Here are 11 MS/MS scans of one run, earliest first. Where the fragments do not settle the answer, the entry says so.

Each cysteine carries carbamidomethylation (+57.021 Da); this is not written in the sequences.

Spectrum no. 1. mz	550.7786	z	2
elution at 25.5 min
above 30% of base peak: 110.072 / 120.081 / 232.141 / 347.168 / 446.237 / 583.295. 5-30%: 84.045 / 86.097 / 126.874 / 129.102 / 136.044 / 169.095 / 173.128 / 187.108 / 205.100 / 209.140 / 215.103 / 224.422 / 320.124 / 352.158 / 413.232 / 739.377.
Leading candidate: VDFGVHVN(deam)GR
Confidence: secure, 99%
What each peak is: 232.141 y2 +GR | 347.168 y3 +N(deam) | 446.237 y4 +V | 583.295 y5 +H | 215.103 b2 +VD | 187.108 a2 | 205.100 int. FG | 320.124 int. DFG | 110.072 H immonium | 120.081 F immonium

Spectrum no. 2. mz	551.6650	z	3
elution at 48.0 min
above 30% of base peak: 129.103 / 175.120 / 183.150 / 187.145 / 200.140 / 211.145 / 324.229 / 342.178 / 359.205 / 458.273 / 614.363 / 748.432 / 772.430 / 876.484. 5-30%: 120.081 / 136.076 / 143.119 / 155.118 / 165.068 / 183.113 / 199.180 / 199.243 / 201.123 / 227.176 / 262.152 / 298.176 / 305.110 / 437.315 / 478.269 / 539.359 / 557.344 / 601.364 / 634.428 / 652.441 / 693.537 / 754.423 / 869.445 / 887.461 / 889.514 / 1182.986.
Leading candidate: KSPILLLDGTGVVPSR via the M+1 peak
Confidence: secure, 99%
What each peak is: 175.120 y1 +R | 262.152 y2 +S | 359.205 y3 +P | 458.273 y4 +V | 557.344 y5 +V | 614.363 y6 +G | 772.430 y8 +GT | 887.461 y9 +D | 539.359 b5 | 652.441 b6 +L | 342.178 y3-NH3 | 754.423 y8-H2O | 869.445 y9-H2O | 634.428 b6-H2O | 183.150 int. PI-CO | 199.180 int. IL-CO | 211.145 int. PI | 227.176 int. IL | 298.176 int. SPI | 324.229 int. PIL | 437.315 int. PILL

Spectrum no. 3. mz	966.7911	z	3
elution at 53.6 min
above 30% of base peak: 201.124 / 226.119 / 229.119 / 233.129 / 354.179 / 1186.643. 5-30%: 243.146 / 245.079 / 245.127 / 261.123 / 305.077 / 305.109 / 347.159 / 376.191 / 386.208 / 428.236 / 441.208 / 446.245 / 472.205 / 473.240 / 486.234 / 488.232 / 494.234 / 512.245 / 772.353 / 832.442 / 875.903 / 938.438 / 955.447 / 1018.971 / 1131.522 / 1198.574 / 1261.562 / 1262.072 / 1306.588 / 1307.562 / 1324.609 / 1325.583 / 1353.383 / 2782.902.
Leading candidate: DLFPYPQQSAPLTDSSSGLSSASDRDR via the M+1 peak
Confidence: probable, 85%
What each peak is: 446.245 y3 +RDR | 1324.609 y13 | 875.903 y17^2 | 1018.971 y20^2 +QSA | 1131.522 y22^2 +PQ | 229.119 b2 +DL | 376.191 b3 +F | 473.240 b4 +P | 428.236 y3-H2O | 1306.588 y13-H2O | 1307.562 y13-NH3 | 201.124 a2 | 354.179 int. PQQ | 441.208 int. PQQS | 486.234 int. PYPQ | 512.245 int. PQQSA

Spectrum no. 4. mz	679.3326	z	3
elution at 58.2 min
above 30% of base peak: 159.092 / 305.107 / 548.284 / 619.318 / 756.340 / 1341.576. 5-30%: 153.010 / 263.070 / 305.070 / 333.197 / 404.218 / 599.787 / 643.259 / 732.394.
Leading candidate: IPEEATDLTADM(ox)IASGAWK via the M+1 peak
Confidence: probable, 90%
What each peak is: 333.197 y2 +WK | 548.284 y5 +SGA | 619.318 y6 +A | 732.394 y7 +I | 756.340 b7 | 263.070 int. DM(ox) | 643.259 int. PEEATD | 159.092 W immonium

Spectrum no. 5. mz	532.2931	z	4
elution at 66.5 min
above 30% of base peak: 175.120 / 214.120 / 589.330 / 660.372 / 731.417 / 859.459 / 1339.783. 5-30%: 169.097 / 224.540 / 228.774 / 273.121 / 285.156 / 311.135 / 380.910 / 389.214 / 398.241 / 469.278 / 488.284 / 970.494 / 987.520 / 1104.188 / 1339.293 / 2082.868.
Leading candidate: AAALAAAQSAAAAVQGAAATVVDR via the M+1 peak
Confidence: probable, 90%
What each peak is: 175.120 y1 +R | 389.214 y3 +VD | 488.284 y4 +V | 589.330 y5 +T | 660.372 y6 +A | 731.417 y7 +A | 859.459 y9 +GA | 987.520 y10 +Q | 214.120 b3 +AAA | 398.241 b5 +LA | 469.278 b6 +A | 273.121 y2-NH3 | 970.494 y10-NH3 | 285.156 int. VQG

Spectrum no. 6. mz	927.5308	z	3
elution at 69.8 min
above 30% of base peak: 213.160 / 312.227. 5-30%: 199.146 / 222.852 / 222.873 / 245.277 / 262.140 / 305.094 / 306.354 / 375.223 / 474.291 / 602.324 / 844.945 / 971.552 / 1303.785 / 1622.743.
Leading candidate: VIVVGGGLSGLSAAHTIYLAGGNVVVLDK via the M+1 peak
Confidence: uncertain, 60%
What each peak is: 262.140 y2 +DK | 375.223 y3 +L | 474.291 y4 +V | 971.552 y10 | 213.160 b2 +VI | 312.227 b3 +V | 199.146 int. VV

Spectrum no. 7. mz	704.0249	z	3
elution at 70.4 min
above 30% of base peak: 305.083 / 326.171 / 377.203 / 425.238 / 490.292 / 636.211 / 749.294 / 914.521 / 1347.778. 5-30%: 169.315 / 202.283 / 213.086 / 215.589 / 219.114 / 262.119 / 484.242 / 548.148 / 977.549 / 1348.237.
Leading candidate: QM(ox)CEAILAFNPDLVITEK via the M+2 peak
Confidence: probable, 90%
What each peak is: 377.203 y3 +TEK | 490.292 y4 +I | 914.521 y8 | 636.211 b5 | 749.294 b6 +I | 548.148 b4-NH3 | 213.086 int. PD | 219.114 int. AF | 262.119 int. FN | 326.171 int. PDL | 425.238 int. PDLV

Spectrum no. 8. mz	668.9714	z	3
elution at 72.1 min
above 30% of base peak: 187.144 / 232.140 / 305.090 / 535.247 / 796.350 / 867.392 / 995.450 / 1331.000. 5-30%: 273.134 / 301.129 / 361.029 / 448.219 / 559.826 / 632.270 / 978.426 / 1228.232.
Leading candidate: NWDYAM(ox)LVQAFNSTDGR via the M+1 peak
Confidence: probable, 90%
What each peak is: 232.140 y2 +GR | 448.219 y4 +TD | 535.247 y5 +S | 796.350 y7 +FN | 867.392 y8 +A | 995.450 y9 +Q | 301.129 b2 +NW | 632.270 y6-NH3 | 978.426 y9-NH3 | 273.134 a2

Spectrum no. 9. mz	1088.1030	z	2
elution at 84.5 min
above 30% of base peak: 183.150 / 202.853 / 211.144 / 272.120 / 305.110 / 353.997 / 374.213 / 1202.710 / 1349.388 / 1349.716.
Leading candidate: LPYPLLCDPSYALIGAIGLK via the M+1 peak
Confidence: uncertain, 55%
What each peak is: 1202.710 y12 | 211.144 b2 +LP | 374.213 b3 +Y | 183.150 a2

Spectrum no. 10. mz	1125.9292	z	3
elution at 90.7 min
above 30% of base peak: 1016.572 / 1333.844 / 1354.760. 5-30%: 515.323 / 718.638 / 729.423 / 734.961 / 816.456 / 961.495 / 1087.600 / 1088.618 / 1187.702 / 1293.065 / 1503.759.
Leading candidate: TAAYEVLNVFVQNAANDSLPAVASLSDVVLQR via the M+1 peak
Confidence: uncertain, 50%
What each peak is: 515.323 y4 | 729.423 y6 +DV | 816.456 y7 +S | 1016.572 y9 +SL | 1087.600 y10 +A | 1354.760 y13 +PAV | 961.495 b9 | 1503.759 b14-NH3

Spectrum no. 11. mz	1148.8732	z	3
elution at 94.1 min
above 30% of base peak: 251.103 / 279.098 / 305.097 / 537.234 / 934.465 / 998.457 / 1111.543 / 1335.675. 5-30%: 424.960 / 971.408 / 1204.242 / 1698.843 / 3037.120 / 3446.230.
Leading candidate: DYLPAGDSEGPEGNLQDSINFILTNFVEM(ox)NK via the M+1 peak
Confidence: uncertain, 45%
Other candidates: DYLPAGDSEGPEGNLQDSIN(deam)FILTNFVEM(ox)NK (outside chance, 5%); DYLPAGDSEGPEGN(deam)LQDSINFILTNFVEM(ox)NK (outside chance, 5%)
What each peak is, assuming the first: 537.234 y4 | 998.457 y8 | 1111.543 y9 +L | 279.098 b2 +DY | 934.465 y8-CH4SO | 251.103 a2

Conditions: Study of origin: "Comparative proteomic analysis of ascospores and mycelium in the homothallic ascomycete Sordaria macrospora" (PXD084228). Sample from Sordaria macrospora. The study compares the proteomes of wild-type Sordaria macrospora sexual spores (ascospores) and vegetative mycelium to understand spore stress resistance. Three biological replicates per stage were analysed by label-free quantitative LC-MS after gel fractionation of each sample. Conditions of this sample: genotype: wild type; medium: SWG medium. Proteins were subjected to digestion with trypsin. Fragmentation by HCD; spectra measured on Q Exactive HF.